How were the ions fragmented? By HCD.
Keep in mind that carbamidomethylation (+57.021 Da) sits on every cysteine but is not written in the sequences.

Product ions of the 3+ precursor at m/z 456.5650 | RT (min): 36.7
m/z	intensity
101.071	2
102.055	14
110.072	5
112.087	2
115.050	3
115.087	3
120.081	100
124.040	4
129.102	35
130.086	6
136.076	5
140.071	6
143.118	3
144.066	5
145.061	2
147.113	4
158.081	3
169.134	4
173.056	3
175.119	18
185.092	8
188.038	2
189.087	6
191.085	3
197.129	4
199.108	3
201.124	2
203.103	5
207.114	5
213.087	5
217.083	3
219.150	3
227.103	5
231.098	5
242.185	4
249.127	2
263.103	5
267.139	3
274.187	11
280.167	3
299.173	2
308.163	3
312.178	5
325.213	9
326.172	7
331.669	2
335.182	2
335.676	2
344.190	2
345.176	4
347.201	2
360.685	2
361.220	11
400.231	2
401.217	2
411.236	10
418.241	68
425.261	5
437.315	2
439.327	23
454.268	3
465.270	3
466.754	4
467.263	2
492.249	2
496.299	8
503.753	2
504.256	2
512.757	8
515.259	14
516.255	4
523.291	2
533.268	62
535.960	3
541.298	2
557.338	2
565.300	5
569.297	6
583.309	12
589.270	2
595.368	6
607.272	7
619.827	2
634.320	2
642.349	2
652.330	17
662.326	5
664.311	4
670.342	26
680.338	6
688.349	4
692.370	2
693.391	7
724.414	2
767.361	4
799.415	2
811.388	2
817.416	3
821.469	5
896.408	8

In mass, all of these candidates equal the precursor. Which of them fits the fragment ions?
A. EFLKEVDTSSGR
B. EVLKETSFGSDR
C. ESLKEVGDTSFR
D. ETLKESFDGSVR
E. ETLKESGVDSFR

D, sequence ETLKESFDGSVR. Matches among the b and y ions: 2 for A, 2 for B, 3 for C, 14 for D and 9 for E.

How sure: 99%
Labelled peaks: 175.119 is y1+ +R; 274.187 is y2+ +V; 361.220 is y3+ +S; 418.241 is y4+ +G; 533.268 is y5+ +D; 267.139 is y5++; 680.338 is y6+ +F; 767.361 is y7+ +S; 896.408 is y8+ +E; 512.757 is y9++ +K; 569.297 is y10++ +L; 619.827 is y11++ +T; 231.098 is b2+ +ET; 688.349 is b6+; 344.190 is y3-NH3+; 400.231 is y4-H2O+; 401.217 is y4-NH3+; 515.259 is y5-H2O+; 662.326 is y6-H2O+; 331.669 is y6-H2O++; 503.753 is y9-H2O++; 213.087 is b2-H2O+; 326.172 is b3-H2O+; 454.268 is b4-H2O+; 583.309 is b5-H2O+; 670.342 is b6-H2O+; 335.676 is b6-H2O++; 817.416 is b7-H2O+; 102.055 is a1+; 203.103 is a2+; 145.061 is internal-GS; 173.056 is internal-DG; 189.087 is internal-ES-CO; 217.083 is internal-ES; 242.185 is internal-LK; 263.103 is internal-FD; 345.176 is internal-KES; 492.249 is internal-KESF; 112.087 is imm(R-NH3); 120.081 is imm(F); 504.256 is y9-H2O++ M+1